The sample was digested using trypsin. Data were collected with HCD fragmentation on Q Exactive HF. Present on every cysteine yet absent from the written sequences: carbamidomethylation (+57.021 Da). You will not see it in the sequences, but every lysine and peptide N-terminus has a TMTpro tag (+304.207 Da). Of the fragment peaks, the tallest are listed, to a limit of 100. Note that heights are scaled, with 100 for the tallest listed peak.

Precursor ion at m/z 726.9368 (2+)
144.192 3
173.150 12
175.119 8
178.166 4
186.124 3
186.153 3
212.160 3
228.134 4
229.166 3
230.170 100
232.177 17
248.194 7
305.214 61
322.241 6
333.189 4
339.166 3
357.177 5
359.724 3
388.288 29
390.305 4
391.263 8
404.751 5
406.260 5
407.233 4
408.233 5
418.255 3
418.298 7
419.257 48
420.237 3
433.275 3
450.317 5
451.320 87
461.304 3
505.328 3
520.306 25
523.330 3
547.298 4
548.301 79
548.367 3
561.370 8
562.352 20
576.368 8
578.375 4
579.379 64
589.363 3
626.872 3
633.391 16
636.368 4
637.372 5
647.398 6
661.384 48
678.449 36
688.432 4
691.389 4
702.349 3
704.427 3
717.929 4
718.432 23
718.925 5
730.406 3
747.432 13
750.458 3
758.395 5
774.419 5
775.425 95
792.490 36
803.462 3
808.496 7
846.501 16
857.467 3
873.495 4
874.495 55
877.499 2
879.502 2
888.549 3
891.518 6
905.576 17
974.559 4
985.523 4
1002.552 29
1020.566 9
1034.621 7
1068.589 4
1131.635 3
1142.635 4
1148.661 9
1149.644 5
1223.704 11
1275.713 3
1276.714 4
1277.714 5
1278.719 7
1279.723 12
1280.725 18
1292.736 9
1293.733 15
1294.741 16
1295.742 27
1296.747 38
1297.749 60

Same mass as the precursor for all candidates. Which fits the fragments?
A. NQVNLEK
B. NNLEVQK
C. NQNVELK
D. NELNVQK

D
How many b and y ions does each candidate match? 5 for A, 8 for B, 4 for C and 12 for D.

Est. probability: 0.99
Explained peaks:
mz,ion
228.13,int(LN)
305.21,cleaved tag
339.17,int(ELN-H2O)
357.18,int(ELN)
391.26,a1
419.26,b1
451.32,y1
520.31,a2
548.30,b2
561.37,y2-H2O
562.35,y2-NH3
579.38,y2
633.39,a3
661.38,b3
678.45,y3
717.93,parent-H2O 2+
747.43,a4
758.40,b4-NH3
775.43,b4
792.49,y4
846.50,a5
857.47,b5-NH3
874.50,b5
888.55,y5-NH3
905.58,y5
974.56,a6
985.52,b6-NH3
1002.55,b6
1034.62,y6